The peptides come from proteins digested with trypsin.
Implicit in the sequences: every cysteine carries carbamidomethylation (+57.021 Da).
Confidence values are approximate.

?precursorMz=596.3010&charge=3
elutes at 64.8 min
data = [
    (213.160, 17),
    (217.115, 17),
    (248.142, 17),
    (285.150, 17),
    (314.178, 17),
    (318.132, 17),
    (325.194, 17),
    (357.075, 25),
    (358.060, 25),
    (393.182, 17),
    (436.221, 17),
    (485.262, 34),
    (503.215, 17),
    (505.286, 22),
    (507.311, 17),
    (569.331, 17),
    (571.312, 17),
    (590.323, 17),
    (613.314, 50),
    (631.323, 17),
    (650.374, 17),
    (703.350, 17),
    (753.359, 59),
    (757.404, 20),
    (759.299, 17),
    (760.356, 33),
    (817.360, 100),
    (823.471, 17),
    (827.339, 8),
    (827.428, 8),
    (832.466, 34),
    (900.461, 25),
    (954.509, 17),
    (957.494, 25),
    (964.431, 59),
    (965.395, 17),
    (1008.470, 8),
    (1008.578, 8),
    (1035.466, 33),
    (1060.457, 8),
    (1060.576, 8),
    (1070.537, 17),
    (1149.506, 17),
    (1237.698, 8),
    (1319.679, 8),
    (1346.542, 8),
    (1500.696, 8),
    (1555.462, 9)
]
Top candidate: GPISVAINAFGM(ox)QFYR
Certainty: 0.90
Could also be: none in contention
Molecular formula: C82H123N21O22S; Precursor error: -3.4 ppm; Residues the ladder does not order: G1-I7, F14-R16
Annotation: 485.262 -> y3 | 507.311 -> b6-H2O | 613.314 -> y4 | 753.359 -> y6-CH4SO | 760.356 -> y5 | 817.360 -> y6 | 823.471 -> b9 | 964.431 -> y7 | 1035.466 -> y8 | 1149.506 -> y9